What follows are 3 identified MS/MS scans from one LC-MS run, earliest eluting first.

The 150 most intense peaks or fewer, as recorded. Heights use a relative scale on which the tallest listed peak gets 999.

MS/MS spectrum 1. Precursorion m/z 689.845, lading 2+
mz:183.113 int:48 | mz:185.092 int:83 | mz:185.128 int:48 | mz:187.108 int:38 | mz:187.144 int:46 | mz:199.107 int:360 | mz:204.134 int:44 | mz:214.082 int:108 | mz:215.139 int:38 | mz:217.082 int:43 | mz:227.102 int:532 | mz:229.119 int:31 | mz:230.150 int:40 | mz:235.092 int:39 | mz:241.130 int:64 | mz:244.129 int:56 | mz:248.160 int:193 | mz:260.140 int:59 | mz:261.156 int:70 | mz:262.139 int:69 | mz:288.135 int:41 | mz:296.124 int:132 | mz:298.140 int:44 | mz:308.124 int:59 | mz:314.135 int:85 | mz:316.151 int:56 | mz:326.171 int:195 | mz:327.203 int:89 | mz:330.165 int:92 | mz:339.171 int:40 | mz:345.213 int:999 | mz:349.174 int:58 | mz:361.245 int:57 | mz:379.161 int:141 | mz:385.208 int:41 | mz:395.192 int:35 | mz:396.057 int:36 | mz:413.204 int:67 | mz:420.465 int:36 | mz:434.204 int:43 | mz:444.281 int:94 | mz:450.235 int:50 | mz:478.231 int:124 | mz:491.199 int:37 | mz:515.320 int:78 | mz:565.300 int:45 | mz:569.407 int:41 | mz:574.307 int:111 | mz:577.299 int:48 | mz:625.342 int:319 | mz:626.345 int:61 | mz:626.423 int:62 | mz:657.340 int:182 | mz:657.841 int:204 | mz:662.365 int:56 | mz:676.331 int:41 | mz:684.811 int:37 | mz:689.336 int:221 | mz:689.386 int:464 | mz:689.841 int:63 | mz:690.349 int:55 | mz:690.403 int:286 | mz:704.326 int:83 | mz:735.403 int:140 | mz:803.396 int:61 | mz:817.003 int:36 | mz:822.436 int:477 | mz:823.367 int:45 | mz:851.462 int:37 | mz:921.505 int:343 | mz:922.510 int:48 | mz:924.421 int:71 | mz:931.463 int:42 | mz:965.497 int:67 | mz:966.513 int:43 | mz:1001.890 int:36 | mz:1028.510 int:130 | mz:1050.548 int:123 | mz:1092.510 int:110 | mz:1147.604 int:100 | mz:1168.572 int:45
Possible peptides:
  GSSPEVSGYAVPTK [0.99]
PTMs: none
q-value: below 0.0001
Species: Chlorobaculum tepidum
Observed mass: 1377.675 Da
Ions assigned:
mz,ion
248.160,y2
345.213,y3
444.281,y4
515.320,y5
735.403,y7
822.436,y8
921.505,y9
1050.548,y10
1147.604,y11
574.307,y11(2+)
230.150,y2-H2O
327.203,y3-H2O
565.300,y11-H2O(2+)
214.082,b3-H2O
244.129,int. VSG
296.124,int. SPE-H2O
298.140,int. EVS-H2O
308.124,int. SGY
314.135,int. SPE
316.151,int. EVS
326.171,int. PEV
379.161,int. SGYA
413.204,int. SPEV
922.510,y9 13C

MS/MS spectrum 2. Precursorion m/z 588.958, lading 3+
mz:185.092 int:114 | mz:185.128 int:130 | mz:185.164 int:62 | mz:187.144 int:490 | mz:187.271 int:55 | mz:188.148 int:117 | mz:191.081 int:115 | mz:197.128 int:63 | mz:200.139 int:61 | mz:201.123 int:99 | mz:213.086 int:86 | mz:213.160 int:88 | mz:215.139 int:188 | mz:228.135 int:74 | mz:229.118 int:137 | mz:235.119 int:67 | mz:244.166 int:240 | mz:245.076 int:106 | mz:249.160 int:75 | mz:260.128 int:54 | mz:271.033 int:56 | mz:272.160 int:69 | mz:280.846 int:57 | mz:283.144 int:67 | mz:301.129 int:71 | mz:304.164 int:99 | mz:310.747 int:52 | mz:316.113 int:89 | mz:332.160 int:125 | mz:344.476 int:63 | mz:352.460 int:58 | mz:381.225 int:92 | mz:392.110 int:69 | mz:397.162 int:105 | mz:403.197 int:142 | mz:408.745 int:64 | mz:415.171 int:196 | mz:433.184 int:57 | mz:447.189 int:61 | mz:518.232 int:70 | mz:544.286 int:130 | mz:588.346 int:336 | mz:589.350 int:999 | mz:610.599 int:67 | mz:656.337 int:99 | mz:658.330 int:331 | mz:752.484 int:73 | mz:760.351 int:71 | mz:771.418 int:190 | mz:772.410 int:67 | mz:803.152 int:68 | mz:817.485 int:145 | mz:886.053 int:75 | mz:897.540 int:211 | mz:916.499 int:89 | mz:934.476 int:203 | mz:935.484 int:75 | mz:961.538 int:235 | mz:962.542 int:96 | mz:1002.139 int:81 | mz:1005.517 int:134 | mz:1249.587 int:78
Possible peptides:
  ALAM(+15.99)LGM(+15.99)EEIAWIER [0.90]
PTMs: oxidation on M4 and oxidation on M7
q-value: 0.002
Species: Chlorobaculum tepidum
Observed mass: 1763.852 Da
Ions assigned:
mz,ion
304.164,y2
916.499,y7
1249.587,y10
185.128,b2
403.197,b4

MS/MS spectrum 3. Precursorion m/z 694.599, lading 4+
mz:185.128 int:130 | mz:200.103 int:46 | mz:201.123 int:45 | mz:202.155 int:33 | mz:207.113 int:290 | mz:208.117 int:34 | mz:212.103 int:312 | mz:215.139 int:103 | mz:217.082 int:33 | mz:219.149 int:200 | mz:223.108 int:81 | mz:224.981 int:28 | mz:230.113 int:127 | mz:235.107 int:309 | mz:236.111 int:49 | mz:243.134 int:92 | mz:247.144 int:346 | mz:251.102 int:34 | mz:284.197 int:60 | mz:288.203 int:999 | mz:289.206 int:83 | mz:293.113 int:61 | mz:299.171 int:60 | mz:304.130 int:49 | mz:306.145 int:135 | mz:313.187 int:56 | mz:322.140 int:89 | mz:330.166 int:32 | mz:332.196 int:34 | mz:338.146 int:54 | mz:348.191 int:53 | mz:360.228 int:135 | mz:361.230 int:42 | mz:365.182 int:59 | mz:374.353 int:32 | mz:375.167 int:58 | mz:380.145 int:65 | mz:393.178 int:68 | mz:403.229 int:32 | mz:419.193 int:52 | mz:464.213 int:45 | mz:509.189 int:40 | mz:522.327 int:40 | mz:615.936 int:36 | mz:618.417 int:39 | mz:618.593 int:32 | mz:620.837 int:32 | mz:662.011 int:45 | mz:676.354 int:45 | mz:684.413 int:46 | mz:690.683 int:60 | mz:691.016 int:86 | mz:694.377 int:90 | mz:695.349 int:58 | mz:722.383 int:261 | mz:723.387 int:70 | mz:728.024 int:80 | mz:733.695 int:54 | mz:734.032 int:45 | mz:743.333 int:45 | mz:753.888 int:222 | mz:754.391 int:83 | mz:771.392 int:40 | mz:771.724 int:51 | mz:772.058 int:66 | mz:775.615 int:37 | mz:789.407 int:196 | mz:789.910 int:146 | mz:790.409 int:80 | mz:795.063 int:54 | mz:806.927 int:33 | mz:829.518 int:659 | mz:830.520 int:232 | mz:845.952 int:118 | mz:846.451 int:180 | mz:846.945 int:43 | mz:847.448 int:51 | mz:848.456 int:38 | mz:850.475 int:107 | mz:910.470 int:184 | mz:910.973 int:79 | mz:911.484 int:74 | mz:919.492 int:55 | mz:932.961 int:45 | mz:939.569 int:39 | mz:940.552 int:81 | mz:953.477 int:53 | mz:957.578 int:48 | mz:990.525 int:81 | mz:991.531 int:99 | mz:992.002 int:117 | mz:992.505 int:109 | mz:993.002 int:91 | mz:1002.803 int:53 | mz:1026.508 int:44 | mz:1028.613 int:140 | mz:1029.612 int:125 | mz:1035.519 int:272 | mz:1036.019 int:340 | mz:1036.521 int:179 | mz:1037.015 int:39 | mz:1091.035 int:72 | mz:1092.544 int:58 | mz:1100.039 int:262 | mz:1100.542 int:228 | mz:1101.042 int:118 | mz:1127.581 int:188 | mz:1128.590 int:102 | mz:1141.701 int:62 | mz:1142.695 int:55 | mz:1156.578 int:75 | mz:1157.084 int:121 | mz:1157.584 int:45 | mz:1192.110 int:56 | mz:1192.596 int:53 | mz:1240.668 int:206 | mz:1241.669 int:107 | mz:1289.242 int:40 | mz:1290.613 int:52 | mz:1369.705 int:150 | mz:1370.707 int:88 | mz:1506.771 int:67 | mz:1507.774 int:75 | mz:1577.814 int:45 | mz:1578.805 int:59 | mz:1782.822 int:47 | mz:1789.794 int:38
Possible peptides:
  ASAYALESYEIAHELGGYKGYVDLR [0.99]
PTMs: none
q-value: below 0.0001
Species: Chlorobaculum tepidum
Observed mass: 2774.367 Da
Ions assigned:
mz,ion
288.203,y2
403.229,y3
722.383,y6
850.475,y7
1127.581,y10
1240.668,y11
620.837,y11(2+)
1369.705,y12
1506.771,y13
753.888,y13(2+)
1577.814,y14
789.407,y14(2+)
845.952,y15(2+)
910.470,y16(2+)
992.002,y17(2+)
1035.519,y18(2+)
690.683,y18(3+)
1100.039,y19(2+)
733.695,y19(3+)
1156.578,y20(2+)
771.392,y20(3+)
1192.110,y21(2+)
795.063,y21(3+)
230.113,b3
393.178,b4
464.213,b5
676.354,y12-H2O(2+)
1026.508,y18-H2O(2+)
1091.035,y19-H2O(2+)
212.103,b3-H2O
375.167,b4-H2O
365.182,a4
185.128,int. AL
207.113,int. AY-CO
215.139,int. LE-CO
217.082,int. ES
223.108,int. SY-CO
235.107,int. AY
243.134,int. LE
251.102,int. SY
293.113,int. YE
304.130,int. SAY-H2O
306.145,int. AYA
322.140,int. SAY
330.166,int. LES
338.146,int. AHE
348.191,int. YAL
380.145,int. ESY
509.189,int. ESYE
208.117,int. AY-CO 13C
236.111,int. AY 13C
289.206,y2 13C
691.016,y18(3+) 13C
723.387,y6 13C
734.032,y19(3+) 13C
754.391,y13(2+) 13C
771.724,y20(3+) 13C
772.058,y20(3+) 13C2
789.910,y14(2+) 13C
790.409,y14(2+) 13C2
846.451,y15(2+) 13C
910.973,y16(2+) 13C
992.505,y17(2+) 13C
993.002,y17(2+) 13C2
1036.019,y18(2+) 13C
1036.521,y18(2+) 13C2
1037.015,y18(2+) 13C3
1100.542,y19(2+) 13C
1101.042,y19(2+) 13C2
1128.590,y10 13C
1157.084,y20(2+) 13C
1157.584,y20(2+) 13C2
1241.669,y11 13C
1370.707,y12 13C
1507.774,y13 13C
1578.805,y14 13C
Another precursor seems to contribute: VFIAQPPLYLVK [z=2] - b2 247.144, b3 360.228, y4 522.327, y7 829.518, y8 957.578, y9 1028.613, y10 1141.701

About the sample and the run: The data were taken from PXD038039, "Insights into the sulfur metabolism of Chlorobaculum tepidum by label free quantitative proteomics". Species of origin: Chlorobaculum tepidum TLS. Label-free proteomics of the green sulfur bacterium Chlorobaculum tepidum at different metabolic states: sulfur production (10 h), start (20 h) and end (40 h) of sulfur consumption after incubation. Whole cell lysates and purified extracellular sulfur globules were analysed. Experimental condition: material: whole cell lysate; time: 40 hours post incubation. Peptides were generated by digestion with trypsin. Fragmented using HCD.